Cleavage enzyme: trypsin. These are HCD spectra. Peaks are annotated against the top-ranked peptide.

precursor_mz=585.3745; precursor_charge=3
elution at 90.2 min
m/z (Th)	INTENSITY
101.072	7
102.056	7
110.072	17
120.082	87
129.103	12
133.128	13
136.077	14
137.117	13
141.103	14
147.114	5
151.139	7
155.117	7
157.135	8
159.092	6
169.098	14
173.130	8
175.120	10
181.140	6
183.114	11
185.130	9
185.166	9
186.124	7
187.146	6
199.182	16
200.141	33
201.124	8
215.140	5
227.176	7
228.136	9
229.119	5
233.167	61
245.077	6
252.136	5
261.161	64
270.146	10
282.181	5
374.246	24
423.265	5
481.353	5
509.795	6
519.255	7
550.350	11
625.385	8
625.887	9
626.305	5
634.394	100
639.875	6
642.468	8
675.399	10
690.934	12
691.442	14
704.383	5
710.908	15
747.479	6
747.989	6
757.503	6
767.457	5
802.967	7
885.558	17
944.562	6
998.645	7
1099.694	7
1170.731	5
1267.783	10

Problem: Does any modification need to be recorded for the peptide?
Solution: Modifications to report: none.

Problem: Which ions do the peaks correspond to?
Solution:
* 175.120 = y1
* 642.468 = y5
* 757.503 = y6
* 885.558 = y7
* 998.645 = y8
* 1099.694 = y9
* 550.350 = y9++
* 1170.731 = y10
* 1267.783 = y11
* 634.394 = y11++
* 690.934 = y12++
* 747.479 = y13++
* 261.161 = b2
* 374.246 = b3
* 625.385 = y11-H2O++
* 625.887 = y11-NH3++
* 233.167 = a2
* 141.103 = int. PA-CO
* 169.098 = int. PA
* 187.146 = int. TI-CO
* 199.182 = int. LI-CO
* 215.140 = int. TI
* 227.176 = int. LI
* 252.136 = int. PAT-H2O
* 270.146 = int. PAT
* 282.181 = int. IPA
* 101.072 = imm Q
* 120.082 = imm F
* 691.442 = y12++ isotope

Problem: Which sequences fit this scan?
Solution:
1) LFLIPATIQDKLIIR 0.99